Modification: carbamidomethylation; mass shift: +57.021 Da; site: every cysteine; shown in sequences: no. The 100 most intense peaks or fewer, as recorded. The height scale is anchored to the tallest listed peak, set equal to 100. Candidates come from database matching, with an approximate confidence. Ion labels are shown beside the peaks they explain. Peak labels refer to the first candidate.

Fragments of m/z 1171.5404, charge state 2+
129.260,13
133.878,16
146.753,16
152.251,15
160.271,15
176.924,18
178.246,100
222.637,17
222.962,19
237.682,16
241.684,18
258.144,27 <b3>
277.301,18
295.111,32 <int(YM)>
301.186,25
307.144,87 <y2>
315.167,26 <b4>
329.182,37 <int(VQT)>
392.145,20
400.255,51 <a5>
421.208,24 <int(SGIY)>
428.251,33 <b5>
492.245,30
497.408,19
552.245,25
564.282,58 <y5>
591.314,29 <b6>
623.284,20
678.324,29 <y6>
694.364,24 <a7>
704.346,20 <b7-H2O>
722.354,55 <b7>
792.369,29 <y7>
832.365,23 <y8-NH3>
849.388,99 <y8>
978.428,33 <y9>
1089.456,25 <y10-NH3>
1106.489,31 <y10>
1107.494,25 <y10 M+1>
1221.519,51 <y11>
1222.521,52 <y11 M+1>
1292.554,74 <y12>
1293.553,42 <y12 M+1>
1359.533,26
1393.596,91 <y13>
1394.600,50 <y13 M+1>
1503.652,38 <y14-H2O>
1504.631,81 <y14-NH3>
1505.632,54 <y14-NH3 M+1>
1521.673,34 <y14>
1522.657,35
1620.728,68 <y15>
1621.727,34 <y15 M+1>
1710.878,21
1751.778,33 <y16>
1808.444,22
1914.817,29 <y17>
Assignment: VASGIYMVQTADQEGNNGTVCK
Posterior probability: 99%
Next best: nothing close
Modifications: only the fixed ones; Elemental formula: C96H156N28O36S2; Theoretical neutral mass: 2341.0678 Da; Explained intensity: 74%; Backbone bonds with an ion: 16 of 21; Observed mass: 2341.066 Da

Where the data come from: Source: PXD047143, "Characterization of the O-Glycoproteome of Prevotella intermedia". Material from Prevotella intermedia ATCC 25611 = DSM 20706 was analysed. Experimental condition: strain: ATCC 25611. The enzyme used for digestion was trypsin. The mass spectrometer used for acquisition was Orbitrap Fusion Lumos.